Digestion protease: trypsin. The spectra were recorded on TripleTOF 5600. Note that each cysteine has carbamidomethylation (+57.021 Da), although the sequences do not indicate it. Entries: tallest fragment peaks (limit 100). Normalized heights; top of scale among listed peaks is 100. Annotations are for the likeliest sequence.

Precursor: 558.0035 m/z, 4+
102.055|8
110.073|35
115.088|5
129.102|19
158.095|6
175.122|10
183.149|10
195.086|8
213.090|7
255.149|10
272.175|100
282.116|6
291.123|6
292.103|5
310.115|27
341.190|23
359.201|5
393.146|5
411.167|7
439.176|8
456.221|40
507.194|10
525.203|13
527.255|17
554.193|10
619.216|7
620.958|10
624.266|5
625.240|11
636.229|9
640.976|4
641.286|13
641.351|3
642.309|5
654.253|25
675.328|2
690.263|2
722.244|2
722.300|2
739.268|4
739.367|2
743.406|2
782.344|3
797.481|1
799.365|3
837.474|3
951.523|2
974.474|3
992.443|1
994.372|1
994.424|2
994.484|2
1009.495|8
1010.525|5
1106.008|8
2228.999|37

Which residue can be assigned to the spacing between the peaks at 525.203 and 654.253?
The observed gap, 129.050, agrees with the residue mass of glutamate (E), 129.043.

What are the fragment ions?
272.175,y2
439.176,y3
554.193,y4
625.240,y5
739.268,y6
310.115,b3
411.167,b4
525.203,b5
654.253,b6
994.424,b9
158.095,y1-NH3
255.149,y2-NH3
341.190,y3-H3PO4
456.221,y4-H3PO4
527.255,y5-H3PO4
722.244,y6-NH3
799.365,y8-H3PO4
1009.495,y10-H3PO4
292.103,b3-H2O
393.146,b4-H2O
507.194,b5-H2O
636.229,b6-H2O
282.116,a3
2228.999,precursor
213.090,internal PD
102.055,imm E
110.073,imm H

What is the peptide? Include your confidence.
1) DGHTNEPDKKPLGTNADS[Phospho]PR 99%